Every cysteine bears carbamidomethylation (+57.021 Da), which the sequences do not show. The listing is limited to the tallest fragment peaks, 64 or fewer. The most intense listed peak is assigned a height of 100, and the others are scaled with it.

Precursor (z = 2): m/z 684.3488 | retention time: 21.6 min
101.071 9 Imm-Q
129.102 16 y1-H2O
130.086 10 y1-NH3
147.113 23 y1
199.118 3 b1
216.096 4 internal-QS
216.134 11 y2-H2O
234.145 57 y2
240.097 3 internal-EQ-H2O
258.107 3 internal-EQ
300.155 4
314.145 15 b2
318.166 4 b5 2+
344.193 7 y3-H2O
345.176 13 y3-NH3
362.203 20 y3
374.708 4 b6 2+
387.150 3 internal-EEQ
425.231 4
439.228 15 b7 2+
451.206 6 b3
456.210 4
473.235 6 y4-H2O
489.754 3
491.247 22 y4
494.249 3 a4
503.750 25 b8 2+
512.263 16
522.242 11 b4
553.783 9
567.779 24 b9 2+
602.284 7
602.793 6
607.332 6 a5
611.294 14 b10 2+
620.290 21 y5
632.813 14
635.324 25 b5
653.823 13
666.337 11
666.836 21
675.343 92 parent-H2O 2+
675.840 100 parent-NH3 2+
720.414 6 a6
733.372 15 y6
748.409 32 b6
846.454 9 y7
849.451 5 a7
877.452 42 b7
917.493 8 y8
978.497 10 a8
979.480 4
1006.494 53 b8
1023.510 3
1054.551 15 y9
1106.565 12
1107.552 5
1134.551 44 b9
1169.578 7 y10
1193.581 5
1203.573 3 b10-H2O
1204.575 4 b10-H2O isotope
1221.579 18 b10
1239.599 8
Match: [Acetyl]-RDHALLEEQSK (confidence 99%)
PTMs: acetylation on the N-terminus; Molecular formula: C57H94N18O21; Calculated mass: 1366.6841 Da; Explained intensity: 85%; Taxon: Homo sapiens; Measured neutral mass: 1366.683 Da; Residues whose order the peaks leave open: none

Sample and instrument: The biological source of the sample is Homo sapiens. The digestion used trypsin. Peptide fragmentation: HCD.